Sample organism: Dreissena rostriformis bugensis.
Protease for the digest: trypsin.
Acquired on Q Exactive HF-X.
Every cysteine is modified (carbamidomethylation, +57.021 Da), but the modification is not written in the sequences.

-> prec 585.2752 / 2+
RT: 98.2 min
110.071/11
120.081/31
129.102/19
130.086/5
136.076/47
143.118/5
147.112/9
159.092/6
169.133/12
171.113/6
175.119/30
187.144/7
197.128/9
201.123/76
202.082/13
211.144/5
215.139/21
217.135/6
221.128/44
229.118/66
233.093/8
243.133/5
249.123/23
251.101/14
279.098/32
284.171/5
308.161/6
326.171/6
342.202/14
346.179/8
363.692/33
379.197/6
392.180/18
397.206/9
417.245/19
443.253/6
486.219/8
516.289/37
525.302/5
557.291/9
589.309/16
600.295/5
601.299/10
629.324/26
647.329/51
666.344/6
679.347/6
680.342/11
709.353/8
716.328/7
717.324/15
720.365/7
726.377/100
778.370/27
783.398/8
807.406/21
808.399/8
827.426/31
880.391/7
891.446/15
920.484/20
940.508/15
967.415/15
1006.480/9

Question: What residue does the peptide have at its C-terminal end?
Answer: Arginine, written R.

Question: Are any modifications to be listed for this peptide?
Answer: The answer is no.

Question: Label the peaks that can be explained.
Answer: 136.08 is Y immonium, 175.12 is y1, 251.10 is a2, 279.10 is b2, 346.18 is y3, 392.18 is b3, 516.29 is y5, 647.33 is y6, 778.37 is y7, 891.45 is y8, 1006.48 is y9

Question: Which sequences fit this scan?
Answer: YDLMMGINGR (prob. 0.99)

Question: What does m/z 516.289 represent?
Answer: Assignment for m/z 516.289: y5, i.e. the last 5 residues (GINGR), charge 1+.

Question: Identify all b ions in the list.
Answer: b2 and b3.

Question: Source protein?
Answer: Hydroxysteroid dehydrogenase-like protein 2 (DPMN_081157, A0A9D3Y5V6, Dreissena polymorpha), residues 118 to 127.

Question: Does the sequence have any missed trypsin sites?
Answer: None were missed.